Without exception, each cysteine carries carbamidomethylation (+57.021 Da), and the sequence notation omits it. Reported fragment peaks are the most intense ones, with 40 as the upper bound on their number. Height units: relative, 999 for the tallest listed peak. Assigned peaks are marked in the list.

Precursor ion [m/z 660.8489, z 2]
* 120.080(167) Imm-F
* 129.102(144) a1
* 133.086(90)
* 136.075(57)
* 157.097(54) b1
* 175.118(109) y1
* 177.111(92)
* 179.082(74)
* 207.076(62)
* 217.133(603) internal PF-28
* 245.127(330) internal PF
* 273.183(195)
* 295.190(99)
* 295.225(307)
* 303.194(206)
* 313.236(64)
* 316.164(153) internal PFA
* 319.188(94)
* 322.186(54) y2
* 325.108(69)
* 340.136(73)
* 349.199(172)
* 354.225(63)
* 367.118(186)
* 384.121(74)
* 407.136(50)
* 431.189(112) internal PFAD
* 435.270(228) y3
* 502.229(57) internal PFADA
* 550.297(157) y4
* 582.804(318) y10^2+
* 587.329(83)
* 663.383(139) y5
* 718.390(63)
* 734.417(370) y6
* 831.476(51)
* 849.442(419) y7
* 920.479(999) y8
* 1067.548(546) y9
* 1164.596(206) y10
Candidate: [Carbamyl]-IPFADALDLFR
Confidence in the match: near certain
Alternative assignments: nothing close
Chemical formula: C62H93N15O17
Theoretical neutral mass: 1319.6874 Da
Intensity explained: 70%
Backbone bonds with an ion: 10 of 10
Protein: DNA primase large subunit (PRIM2, P49643)
Location: 186-196
Neutral mass: 1319.683 Da

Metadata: The sample was prepared from Homo sapiens. Sample details: run type: fraction series; strain: HEK293; material: cells; dose: 1 mg peptide; fraction: 01. Proteins were proteolysed with trypsin. Which fragmentation method? HCD.